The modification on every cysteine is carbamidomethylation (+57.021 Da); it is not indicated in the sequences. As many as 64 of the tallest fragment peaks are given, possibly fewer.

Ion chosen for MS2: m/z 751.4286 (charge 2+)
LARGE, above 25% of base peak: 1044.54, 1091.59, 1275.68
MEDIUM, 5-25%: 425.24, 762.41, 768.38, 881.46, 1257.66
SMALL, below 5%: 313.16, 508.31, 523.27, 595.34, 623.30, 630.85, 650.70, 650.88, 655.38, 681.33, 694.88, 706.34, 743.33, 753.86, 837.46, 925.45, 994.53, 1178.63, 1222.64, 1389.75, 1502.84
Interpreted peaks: y5 (681.33) | y6 +S (768.38) | y7 +L (881.46) | y8 +I (994.53) | y9 +P (1091.59) | y10 +S (1178.63) | y11 +P (1275.68) | y12^2 +L (694.88) | b5 (508.31) | y11-18 (1257.66) | PSPILS internal (595.34)
Call: LLPSPILSLEEYK
Estimated confidence: 99%
Could also be: -
Chemical formula: C71H116N14O21
Mass error: -0.9 ppm
Intensity explained: 73%
Protein: Glutamate synthase [NADH] (PDIGIT_LOCUS4190, A0A9W4UBD5)
Residues: 619-631
Organism: Periconia digitata
Specificity: one end was not made by the enzyme
Residues whose order the peaks leave open: L9-K13

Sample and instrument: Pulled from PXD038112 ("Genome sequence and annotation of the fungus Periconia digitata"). Origin (species): Periconia digitata. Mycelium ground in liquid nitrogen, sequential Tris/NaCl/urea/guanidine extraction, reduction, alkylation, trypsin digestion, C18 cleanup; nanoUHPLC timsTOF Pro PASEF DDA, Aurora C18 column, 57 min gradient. The sample: strain: Y3 (CNCM I-4278); material: mycelium. The proteins underwent trypsin digestion. The measurements were made on timsTOF Pro.